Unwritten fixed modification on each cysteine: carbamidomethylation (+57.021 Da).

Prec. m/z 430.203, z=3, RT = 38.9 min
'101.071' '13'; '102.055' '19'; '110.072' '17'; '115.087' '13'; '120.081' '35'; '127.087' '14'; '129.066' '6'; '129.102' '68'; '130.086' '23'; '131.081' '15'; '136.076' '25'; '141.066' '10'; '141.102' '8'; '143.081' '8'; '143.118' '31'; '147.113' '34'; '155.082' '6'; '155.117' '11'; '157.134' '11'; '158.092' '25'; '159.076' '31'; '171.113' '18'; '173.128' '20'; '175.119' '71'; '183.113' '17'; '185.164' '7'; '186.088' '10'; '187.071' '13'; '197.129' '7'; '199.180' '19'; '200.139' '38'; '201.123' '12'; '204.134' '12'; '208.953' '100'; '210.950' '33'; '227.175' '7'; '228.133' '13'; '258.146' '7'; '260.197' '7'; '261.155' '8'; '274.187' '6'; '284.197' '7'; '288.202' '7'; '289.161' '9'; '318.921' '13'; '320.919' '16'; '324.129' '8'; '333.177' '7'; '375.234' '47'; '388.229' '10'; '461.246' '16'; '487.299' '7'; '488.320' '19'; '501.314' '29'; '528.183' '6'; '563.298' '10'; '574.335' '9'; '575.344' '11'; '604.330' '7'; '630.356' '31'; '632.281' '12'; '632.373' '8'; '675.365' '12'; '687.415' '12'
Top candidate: DAHM[Oxidation]GEGSLSLR
Chance of being right: 0.99
Molecular formula: C51H85N17O20S
Monoisotopic mass: 1287.5877 Da
Backbone bonds with an ion: 9 of 11
Protein match: C2 domain-containing protein (D9Q98_001813, A0A9D4TVM8)
Protein positions: 137-148
Species: Chlorella vulgaris
Neutral mass: 1287.587 Da
Assigned peaks: 175.12 (y1) | 375.23 (y3) | 159.08 (a2) | 158.09 (y1-17) | 488.32 (y4) | 102.06 (immonium E) | 110.07 (immonium H) | 187.07 (b2) | 575.34 (y5) | 632.37 (y6) | 324.13 (b3) | 288.20 (y2) | 258.15 (int GSL) | 528.18 (b5)

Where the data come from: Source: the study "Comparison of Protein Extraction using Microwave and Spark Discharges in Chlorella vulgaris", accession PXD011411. Derived from Chlorella vulgaris. Sample details: material: whole cells; treatment: spark discharge; extract: pellet; time: directly processed. The protease used was trypsin. These are HCD spectra acquired on Q Exactive.